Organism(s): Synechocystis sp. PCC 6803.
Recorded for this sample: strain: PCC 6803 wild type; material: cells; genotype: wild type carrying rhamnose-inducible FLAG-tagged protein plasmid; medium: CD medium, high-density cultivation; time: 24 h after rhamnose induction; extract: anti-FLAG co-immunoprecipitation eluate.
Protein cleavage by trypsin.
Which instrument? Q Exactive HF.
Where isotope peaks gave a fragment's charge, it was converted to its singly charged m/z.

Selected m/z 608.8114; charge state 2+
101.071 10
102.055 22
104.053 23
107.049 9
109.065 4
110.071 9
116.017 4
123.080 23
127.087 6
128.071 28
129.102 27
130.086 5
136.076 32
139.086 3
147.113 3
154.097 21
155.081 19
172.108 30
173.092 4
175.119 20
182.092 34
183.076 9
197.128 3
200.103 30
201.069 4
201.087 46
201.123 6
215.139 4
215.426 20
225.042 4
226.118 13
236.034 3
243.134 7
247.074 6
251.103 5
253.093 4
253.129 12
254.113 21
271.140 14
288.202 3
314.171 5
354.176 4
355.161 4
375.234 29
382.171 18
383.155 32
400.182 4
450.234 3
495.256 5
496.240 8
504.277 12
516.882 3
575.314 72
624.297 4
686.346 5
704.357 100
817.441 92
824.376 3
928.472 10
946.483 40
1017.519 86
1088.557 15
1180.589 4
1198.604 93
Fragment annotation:
175.119 → y1
288.202 → y2
375.234 → y3
504.277 → y4
575.314 → y5
704.357 → y6
817.441 → y7
946.483 → y8
1017.519 → y9
1088.557 → y10
200.103 → b2
271.140 → b3
400.182 → b4
686.346 → y6-18
928.472 → y8-18
182.092 → b2-18
183.076 → b2-17
253.129 → b3-18
254.113 → b3-17
382.171 → b4-18
383.155 → b4-17
495.256 → b5-18
496.240 → b5-17
624.297 → b6-18
824.376 → b8-18
101.071 → a1
172.108 → a2
173.092 → int. AE-28
201.087 → int. AE
201.123 → int. SI
215.139 → int. EL-28
243.134 → int. EL
314.171 → int. AEL
102.055 → Imm-E
Peptide candidates:
  QAAELEAESIR - 99%
Modifications: none
Calculated mass: 1215.6095 Da
Precursor mass error: -1.1 ppm
Share of listed intensity explained: 68%
Backbone bonds with an ion: 10 of 10
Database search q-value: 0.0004
Taxon: Synechocystis sp.
Observed mass: 1215.608 Da
Residues the ladder does not order: none